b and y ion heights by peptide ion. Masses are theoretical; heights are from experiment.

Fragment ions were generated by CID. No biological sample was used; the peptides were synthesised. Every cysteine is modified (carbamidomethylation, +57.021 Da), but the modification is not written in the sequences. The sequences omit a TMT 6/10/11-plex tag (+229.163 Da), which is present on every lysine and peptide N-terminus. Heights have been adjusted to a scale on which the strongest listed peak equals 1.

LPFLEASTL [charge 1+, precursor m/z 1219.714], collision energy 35
343.254: 0.040 [b1]
440.307: 0.020 [b2]
520.261: 0.010 [y5]
587.375: 0.200 [b3]
700.460: 0.300 [b4]
829.502: 0.850 [b5]
877.467: 0.460 [y8]
900.539: 0.790 [b6]
987.571: 0.640 [b7]
1088.619: 1.000 [b8]

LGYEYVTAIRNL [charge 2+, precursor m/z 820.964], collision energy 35
343.254: 0.210 [b1]
344.211: 0.030 [y6 2+]
400.276: 0.170 [b2]
402.246: 0.070 [y3]
515.330: 0.050 [y4]
563.339: 0.250 [b3]
586.367: 0.100 [y5]
621.330: 0.020 [y10 2+]
687.415: 0.260 [y6]
692.382: 0.760 [b4]
698.395: 0.940 [b10 2+]
755.417: 1.000 [b11 2+]
786.483: 0.200 [y7]
855.445: 0.510 [b5]
949.547: 0.660 [y8]
954.513: 0.450 [b6]
1055.561: 0.270 [b7]
1078.589: 0.310 [y9]
1126.598: 0.310 [b8]
1239.682: 0.200 [b9]
1241.652: 0.230 [y10]
1298.674: 0.750 [y11]

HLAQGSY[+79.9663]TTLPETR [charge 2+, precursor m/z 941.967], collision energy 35
276.167: 0.190 [y2]
367.229: 0.290 [b1]
405.209: 0.020 [y3]
480.313: 0.360 [b2]
502.262: 1.000 [y4]
530.739: 0.020 [y8 2+]
551.350: 0.320 [b3]
574.255: 0.040 [y9 2+]
584.273: 0.030 [b8 2+]
602.766: 0.040 [y10 2+]
615.346: 0.180 [y5]
634.797: 0.050 [b9 2+]
679.409: 0.470 [b4]
691.339: 0.080 [b10 2+]
702.314: 0.030 [y12 2+]
716.394: 0.090 [y6]
736.430: 0.180 [b5]
758.856: 0.050 [y13 2+]
804.387: 0.050 [b12 2+]
817.441: 0.170 [y7]
823.462: 0.100 [b6]
854.911: 0.190 [b13 2+]
1060.471: 0.070 [y8]
1066.492: 0.140 [b7]
1147.503: 0.110 [y9]
1167.540: 0.050 [b8]
1204.525: 0.450 [y10]
1268.587: 0.050 [b9]
1332.583: 0.010 [y11]
1381.672: 0.600 [b10]
1403.620: 0.370 [y12]
1478.724: 0.020 [b11]
1516.704: 0.170 [y13]
1607.767: 0.230 [b12]
1708.814: 0.060 [b13]

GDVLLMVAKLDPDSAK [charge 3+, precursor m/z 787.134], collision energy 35
376.276: 0.030 [y1]
402.219: 0.060 [b2]
501.287: 0.020 [b3]
534.345: 0.200 [y3]
614.371: 0.040 [b4]
666.400: 0.020 [y8 2+]
693.433: 0.120 [b9 2+]
701.919: 0.030 [y9 2+]
727.455: 0.050 [b5]
746.425: 0.630 [y5]
749.975: 0.120 [b10 2+]
751.453: 0.030 [y10 2+]
807.489: 1.000 [b11 2+]
816.973: 0.020 [y11 2+]
858.496: 0.040 [b6]
861.452: 0.040 [y6]
873.515: 0.020 [y12 2+]
913.529: 0.140 [b13 2+]
930.057: 0.020 [y13 2+]
957.564: 0.030 [b7]
974.536: 0.030 [y7]
979.592: 0.040 [y14 2+]
1028.601: 0.020 [b8]
1613.970: 0.010 [b11]